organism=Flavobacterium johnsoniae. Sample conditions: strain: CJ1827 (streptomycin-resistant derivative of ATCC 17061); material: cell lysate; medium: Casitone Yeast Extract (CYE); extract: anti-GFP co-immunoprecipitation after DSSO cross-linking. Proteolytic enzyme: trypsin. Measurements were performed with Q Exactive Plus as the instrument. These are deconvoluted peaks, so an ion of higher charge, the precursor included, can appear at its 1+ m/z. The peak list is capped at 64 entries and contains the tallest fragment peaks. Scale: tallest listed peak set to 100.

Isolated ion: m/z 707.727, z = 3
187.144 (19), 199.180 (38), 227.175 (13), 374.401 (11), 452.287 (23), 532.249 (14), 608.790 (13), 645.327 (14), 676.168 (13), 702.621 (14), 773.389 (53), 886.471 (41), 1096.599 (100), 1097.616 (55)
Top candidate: IIAATIENAQPILQID[Carbamidomethyl]NAR (35%)
Measured neutral mass: 2120.159 Da
Marked peaks: 532.249: y4, 645.327: y5, 773.389: y6, 886.471: y7, 1096.599: y9, 227.175: b2, 452.287: b5-18, 199.180: a2